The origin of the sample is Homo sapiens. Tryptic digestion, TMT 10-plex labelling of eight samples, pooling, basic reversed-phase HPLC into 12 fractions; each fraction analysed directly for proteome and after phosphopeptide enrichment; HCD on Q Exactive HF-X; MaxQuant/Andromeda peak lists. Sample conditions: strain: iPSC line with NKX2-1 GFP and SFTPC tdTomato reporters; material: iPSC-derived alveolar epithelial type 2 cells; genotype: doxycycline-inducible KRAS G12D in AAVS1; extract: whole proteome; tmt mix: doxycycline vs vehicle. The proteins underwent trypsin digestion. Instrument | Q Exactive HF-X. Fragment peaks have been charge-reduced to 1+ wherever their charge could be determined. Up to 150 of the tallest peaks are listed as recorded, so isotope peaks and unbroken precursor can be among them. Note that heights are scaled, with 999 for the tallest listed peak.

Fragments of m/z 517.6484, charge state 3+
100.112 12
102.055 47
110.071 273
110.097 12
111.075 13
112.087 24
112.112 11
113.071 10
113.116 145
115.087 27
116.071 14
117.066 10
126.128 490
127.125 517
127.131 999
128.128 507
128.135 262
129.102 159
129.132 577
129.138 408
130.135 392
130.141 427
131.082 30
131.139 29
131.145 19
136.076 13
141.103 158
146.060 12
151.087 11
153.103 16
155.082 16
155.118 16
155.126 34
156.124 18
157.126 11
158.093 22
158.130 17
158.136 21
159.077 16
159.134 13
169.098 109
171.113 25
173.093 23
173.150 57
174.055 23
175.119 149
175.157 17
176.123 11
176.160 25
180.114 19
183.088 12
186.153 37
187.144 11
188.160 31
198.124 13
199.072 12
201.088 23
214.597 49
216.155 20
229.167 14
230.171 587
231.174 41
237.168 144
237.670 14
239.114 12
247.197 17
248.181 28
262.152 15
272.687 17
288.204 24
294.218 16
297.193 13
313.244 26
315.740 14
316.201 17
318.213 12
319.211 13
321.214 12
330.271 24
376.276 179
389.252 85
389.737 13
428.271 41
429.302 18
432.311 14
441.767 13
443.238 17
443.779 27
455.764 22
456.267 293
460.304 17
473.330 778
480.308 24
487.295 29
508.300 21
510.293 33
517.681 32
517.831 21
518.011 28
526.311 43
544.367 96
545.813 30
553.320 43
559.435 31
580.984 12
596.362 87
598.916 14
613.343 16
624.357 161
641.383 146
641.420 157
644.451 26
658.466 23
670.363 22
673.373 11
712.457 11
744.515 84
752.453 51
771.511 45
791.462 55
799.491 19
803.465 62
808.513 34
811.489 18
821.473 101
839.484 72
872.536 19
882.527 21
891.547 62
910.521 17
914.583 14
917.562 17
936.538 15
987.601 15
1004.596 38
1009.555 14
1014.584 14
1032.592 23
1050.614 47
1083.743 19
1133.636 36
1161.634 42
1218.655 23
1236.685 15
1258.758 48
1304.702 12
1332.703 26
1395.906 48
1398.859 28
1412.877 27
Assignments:
y1: 376.276
y2: 473.330
y2++: 237.168
y3: 544.367
y3++: 272.687
y4: 641.420
y4++: 321.214
y5: 712.457
y6: 799.491
b5: 752.453
b6: 839.484
b7: 910.521
b7++: 455.764
b6-H2O: 821.473
a6: 811.489
a7: 882.527
E immonium: 102.055
tag ion: 230.171
reporter: 126.128
reporter: 127.125
reporter: 127.131
reporter: 128.128
reporter: 128.135
reporter: 129.132
reporter: 129.138
reporter: 130.135
reporter: 130.141
reporter: 131.139
reporter: 131.145
tag ion M+1: 231.174
y2++ M+1: 237.670
Peptide call: PEPAK(+229.16)SAPAPK(+229.16)
Reliability: high
Mods: a TMT 6/10/11-plex tag on K5 and a TMT 6/10/11-plex tag on K11 | Theoretical neutral mass: 1549.9234 Da | Mass error: -0.0 ppm | Matched intensity: 62% | Measured neutral mass: 1549.923 Da